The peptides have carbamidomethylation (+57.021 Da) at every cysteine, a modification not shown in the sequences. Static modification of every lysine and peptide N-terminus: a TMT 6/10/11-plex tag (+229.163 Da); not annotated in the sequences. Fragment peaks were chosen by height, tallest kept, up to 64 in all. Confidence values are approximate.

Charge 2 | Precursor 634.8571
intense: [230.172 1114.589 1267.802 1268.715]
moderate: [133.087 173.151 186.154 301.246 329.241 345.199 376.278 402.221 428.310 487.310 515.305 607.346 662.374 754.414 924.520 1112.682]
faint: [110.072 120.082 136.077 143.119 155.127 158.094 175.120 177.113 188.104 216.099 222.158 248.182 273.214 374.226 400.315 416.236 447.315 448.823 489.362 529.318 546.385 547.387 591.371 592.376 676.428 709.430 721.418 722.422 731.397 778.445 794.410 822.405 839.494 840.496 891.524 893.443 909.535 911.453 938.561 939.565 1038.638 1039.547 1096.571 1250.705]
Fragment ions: 120.082 (F immonium) | 230.172 (intact tag) | 345.199 (b1+) | 374.226 (a2+) | 376.278 (y1+) | 402.221 (b2+) | 447.315 (y2+) | 487.310 (a3+) | 515.305 (b3+) | 607.346 (y3+) | 662.374 (b4+) | 754.414 (y4+) | 794.410 (a5+) | 822.405 (b5+) | 893.443 (b6+) | 924.520 (y6+) | 1268.715 (parent+)
Possible sequences:
1) DGLFCAK, probability 99%
Precursor error: -0.3 ppm | Explained intensity: 46% | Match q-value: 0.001 | Protein's organism: Cupriavidus necator

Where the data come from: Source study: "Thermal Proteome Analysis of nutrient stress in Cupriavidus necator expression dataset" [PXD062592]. Taxonomy: Cupriavidus necator H16. Experimental condition: strain: H16; material: cells. Proteolytic enzyme: trypsin. Mass spectrometer: Q Exactive. These are deconvoluted peaks, so an ion of higher charge, the precursor included, can appear at its 1+ m/z.